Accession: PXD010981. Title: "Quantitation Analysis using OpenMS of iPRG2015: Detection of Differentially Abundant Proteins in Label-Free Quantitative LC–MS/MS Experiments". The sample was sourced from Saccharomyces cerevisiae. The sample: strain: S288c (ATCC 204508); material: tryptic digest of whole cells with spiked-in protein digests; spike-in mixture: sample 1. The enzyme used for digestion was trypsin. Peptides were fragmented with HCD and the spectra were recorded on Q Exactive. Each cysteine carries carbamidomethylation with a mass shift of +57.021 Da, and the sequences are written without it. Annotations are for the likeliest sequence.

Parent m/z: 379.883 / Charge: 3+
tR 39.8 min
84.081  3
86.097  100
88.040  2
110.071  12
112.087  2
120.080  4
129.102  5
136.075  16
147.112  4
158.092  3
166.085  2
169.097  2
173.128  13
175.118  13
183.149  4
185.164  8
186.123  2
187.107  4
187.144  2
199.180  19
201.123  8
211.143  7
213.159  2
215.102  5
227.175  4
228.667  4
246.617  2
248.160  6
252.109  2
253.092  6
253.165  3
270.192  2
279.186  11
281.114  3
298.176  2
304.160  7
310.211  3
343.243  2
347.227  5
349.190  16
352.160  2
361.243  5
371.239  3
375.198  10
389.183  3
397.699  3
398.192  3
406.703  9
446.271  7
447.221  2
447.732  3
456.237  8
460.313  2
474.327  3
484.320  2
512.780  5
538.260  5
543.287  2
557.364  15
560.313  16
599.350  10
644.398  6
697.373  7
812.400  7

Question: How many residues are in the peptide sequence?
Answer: A total of 10 residues.

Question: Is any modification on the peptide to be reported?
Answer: Negative.

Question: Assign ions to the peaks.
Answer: {"86.097": "L/I immonium", "199.180": "a2", "349.190": "y6 2+", "560.313": "y5", "175.118": "y1", "110.071": "H immonium", "406.703": "y7 2+", "185.164": "internal-LV-CO", "456.237": "y8 2+", "812.400": "y7", "446.271": "y4", "697.373": "y6", "253.092": "internal-DH", "512.780": "y9 2+", "215.102": "internal-VD", "227.175": "b2", "187.107": "internal-VD-CO", "397.699": "y7-H2O 2+", "158.092": "y1-NH3", "398.192": "y7-NH3 2+", "270.192": "y2-H2O", "543.287": "y5-NH3", "213.159": "internal-LV", "252.109": "internal-HN", "88.040": "D immonium", "352.160": "internal-VDH", "112.087": "R-NH3 immonium"}

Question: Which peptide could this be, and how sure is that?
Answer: ILVDHNSALR 0.99
Likely also present: ISPLVTK/2 at m/z 379.24, with y1 147.112, b2 201.123, y2 248.160, b3 298.176, y3 347.227, y4 460.313, y5 557.364, y6 644.398